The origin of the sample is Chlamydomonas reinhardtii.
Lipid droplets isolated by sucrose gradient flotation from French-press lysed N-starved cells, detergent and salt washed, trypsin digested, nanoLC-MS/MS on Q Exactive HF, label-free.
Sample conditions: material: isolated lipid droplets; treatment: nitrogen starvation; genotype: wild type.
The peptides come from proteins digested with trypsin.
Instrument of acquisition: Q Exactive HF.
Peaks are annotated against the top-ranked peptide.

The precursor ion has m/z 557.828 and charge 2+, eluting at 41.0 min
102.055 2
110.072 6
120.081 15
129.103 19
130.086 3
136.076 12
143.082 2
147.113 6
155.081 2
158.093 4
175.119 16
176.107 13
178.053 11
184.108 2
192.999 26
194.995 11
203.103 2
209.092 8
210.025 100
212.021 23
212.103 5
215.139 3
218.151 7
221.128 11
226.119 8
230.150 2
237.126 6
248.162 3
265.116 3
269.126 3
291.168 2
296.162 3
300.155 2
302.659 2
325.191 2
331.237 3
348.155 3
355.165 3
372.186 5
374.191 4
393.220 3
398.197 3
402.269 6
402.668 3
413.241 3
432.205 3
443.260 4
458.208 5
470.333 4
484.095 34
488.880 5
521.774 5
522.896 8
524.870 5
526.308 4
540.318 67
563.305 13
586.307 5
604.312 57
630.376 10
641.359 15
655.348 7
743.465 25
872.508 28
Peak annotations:
  147.113 y1+
  218.151 y2+
  331.237 y3+
  402.269 y4+
  630.376 y6+
  743.465 y7+
  872.508 y8+
  372.186 b3+
  129.103 y1-H2O+
  130.086 y1-NH3+
  226.119 b2-NH3+
  355.165 b3-NH3+
  102.055 imm E
Top hit: NKELVEALAK
Assignment confidence: 99%
Runners-up: none
Mods: none
Formula: C49H87N13O16
Intensity explained: 18%
Bonds covered: 7 of 9
From protein: NAD(P) transhydrogenase, mitochondrial (CHLRE_01g054500v5, A8JCP5)
Protein positions: 167-176
Measured neutral mass: 1113.641 Da